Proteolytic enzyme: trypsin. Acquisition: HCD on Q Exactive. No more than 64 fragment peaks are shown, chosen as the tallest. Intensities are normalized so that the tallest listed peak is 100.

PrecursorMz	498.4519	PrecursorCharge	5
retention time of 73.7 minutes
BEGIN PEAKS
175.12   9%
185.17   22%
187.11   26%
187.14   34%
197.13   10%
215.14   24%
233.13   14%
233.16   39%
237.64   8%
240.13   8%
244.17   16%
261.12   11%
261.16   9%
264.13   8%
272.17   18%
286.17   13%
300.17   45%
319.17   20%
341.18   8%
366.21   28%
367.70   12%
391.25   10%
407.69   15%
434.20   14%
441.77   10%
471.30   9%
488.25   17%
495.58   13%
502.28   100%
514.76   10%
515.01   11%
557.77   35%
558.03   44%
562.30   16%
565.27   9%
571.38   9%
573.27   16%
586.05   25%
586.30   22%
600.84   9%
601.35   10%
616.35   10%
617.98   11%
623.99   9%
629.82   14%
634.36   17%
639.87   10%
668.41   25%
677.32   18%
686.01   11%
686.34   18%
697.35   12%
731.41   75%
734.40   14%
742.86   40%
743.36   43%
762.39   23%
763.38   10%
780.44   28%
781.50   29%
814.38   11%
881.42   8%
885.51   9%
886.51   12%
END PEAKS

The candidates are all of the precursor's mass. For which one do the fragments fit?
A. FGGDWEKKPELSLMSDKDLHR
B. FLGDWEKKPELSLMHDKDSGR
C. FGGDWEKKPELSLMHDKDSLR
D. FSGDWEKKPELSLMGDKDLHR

B, that is, FLGDWEKKPELSLMHDKDSGR. How many b and y ions match? 1 for A, 15 for B, 1 for C and 2 for D.

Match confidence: very strong, 99%
Peak labels: 175.12 y1; 233.16 a2; 261.16 b2; 300.17 b3-H2O; 319.17 y3; 407.69 y7++; 434.20 y4; 495.58 y13+++; 562.30 y5; 573.27 y10++; 623.99 y16+++; 629.82 y11++; 677.32 y6; 686.01 y17+++; 686.34 y17+++ isotope; 742.86 y13++; 743.36 y19+++; 814.38 y7
Likely co-fragmented peptide: TRPFPYPYLNPK/3 at m/z 498.27, with 244.17 y2; 502.28 b4; 634.36 y5; 731.41 y6; 762.39 b6